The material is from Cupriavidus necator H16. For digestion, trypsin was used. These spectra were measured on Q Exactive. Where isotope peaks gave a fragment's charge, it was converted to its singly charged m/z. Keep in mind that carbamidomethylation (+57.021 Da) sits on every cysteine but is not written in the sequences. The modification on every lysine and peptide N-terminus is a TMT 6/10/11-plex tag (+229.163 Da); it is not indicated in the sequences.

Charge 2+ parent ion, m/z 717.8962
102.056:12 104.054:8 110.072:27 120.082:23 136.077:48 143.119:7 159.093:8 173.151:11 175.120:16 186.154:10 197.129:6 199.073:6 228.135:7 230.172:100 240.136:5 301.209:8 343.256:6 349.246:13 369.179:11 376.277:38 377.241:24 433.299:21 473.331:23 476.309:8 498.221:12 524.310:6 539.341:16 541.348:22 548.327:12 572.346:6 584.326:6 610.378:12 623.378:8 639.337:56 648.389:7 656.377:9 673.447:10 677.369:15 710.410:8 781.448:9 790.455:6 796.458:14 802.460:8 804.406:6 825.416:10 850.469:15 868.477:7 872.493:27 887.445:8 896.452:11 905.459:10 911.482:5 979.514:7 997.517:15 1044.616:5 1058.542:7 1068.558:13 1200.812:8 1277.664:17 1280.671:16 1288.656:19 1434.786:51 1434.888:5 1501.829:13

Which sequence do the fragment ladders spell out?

Precursor neutral mass is 1433.778 Da (m/z 717.8962, charge state 2+).

y series, reading in from the C-terminus, initial value water plus a proton (19.018):
y1 376.277: +357.259 = K(+229.16)
y2 539.341: +163.064 = Y
y3 610.378: +71.037 = A
y4 796.458: +186.080 = W
y5 911.482: +115.024 = D
Remainder from the last y ion to MH+: 523.30 = maybe F + F, after taking off the terminal +229.16

b ladder as read from the N-terminus, with a proton (1.007) as the base:
b1 377.241: +376.234 = F with the terminal +229.16
b2 524.310: +147.069 = F
b3 639.337: +115.027 = D
b4 825.416: +186.079 = W
b5 896.452: +71.036 = A
Step from the last b ion to MH+ less water: 520.32 = a gap (could be K(+229.16) + Y, in either order)

Assigned peptide FFDWAYK, theoretical mass 1433.775 Da.

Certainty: 99%
Assigned peaks: 376.277 = y1, 539.341 = y2, 610.378 = y3, 796.458 = y4, 911.482 = y5, 377.241 = b1, 524.310 = b2, 639.337 = b3, 825.416 = b4, 896.452 = b5, 349.246 = a1, 1434.786 = precursor, 120.082 = imm(F), 136.077 = imm(Y), 159.093 = imm(W), 230.172 = tag ion